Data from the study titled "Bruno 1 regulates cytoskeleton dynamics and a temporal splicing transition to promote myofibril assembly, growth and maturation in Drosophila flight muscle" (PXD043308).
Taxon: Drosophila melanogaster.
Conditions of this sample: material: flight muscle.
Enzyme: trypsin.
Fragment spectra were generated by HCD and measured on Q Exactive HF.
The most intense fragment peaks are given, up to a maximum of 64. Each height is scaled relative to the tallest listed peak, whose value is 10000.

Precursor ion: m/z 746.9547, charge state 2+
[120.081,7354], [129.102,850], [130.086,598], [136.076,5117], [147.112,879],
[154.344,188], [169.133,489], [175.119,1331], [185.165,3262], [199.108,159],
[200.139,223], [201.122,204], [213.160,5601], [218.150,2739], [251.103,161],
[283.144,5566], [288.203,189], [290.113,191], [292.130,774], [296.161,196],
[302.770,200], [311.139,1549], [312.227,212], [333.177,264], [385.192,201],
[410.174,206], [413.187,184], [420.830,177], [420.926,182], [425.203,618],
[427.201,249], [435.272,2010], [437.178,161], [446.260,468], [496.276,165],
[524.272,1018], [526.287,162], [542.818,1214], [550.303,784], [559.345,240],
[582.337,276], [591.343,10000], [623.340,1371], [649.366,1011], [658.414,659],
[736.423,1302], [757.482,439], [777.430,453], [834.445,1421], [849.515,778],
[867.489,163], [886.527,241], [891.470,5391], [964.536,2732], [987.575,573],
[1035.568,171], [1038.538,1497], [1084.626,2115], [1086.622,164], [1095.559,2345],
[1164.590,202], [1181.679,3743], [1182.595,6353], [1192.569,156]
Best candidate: VLVPPTEVVILDAK
Certainty: 0.99
Formula: C70H121N15O20; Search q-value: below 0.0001
Explained peaks:
[120.081,7354] unknown, [129.102,850] y1-H2O+, [130.086,598] y1-NH3+, [136.076,5117] unknown, [147.112,879] y1+,
[154.344,188] unknown, [169.133,489] unknown, [175.119,1331] unknown, [185.165,3262] a2+, [199.108,159] unknown,
[200.139,223] y2-H2O+, [201.122,204] y2-NH3+, [213.160,5601] b2+, [218.150,2739] y2+, [251.103,161] unknown,
[283.144,5566] unknown, [288.203,189] unknown, [290.113,191] unknown, [292.130,774] unknown, [296.161,196] internal PPT,
[302.770,200] unknown, [311.139,1549] unknown, [312.227,212] b3+, [333.177,264] y3+, [385.192,201] unknown,
[410.174,206] unknown, [413.187,184] unknown, [420.830,177] unknown, [420.926,182] unknown, [425.203,618] internal PPTE,
[427.201,249] unknown, [435.272,2010] unknown, [437.178,161] unknown, [446.260,468] y4+, [496.276,165] unknown,
[524.272,1018] internal PPTEV, [526.287,162] internal PTEVV, [542.818,1214] y10++, [550.303,784] unknown, [559.345,240] y5+,
[582.337,276] y11-H2O++, [591.343,10000] y11++, [623.340,1371] internal PPTEVV, [649.366,1011] unknown, [658.414,659] y6+,
[736.423,1302] b7+, [757.482,439] y7+, [777.430,453] unknown, [834.445,1421] unknown, [849.515,778] unknown,
[867.489,163] unknown, [886.527,241] y8+, [891.470,5391] unknown, [964.536,2732] unknown, [987.575,573] y9+,
[1035.568,171] unknown, [1038.538,1497] unknown, [1084.626,2115] y10+, [1086.622,164] unknown, [1095.559,2345] unknown,
[1164.590,202] unknown, [1181.679,3743] y11+, [1182.595,6353] unknown, [1192.569,156] unknown
Looks chimeric with: FYSGFGGQVDFIR/2 at m/z 746.86, with y1+ (175.119), y2+ (288.203), b2+ (311.139), y3+ (435.272), y5+ (649.366), y6+ (777.430), y7+ (834.445), y8+ (891.470), y9+ (1038.538), y10+ (1095.559), y11+ (1182.595)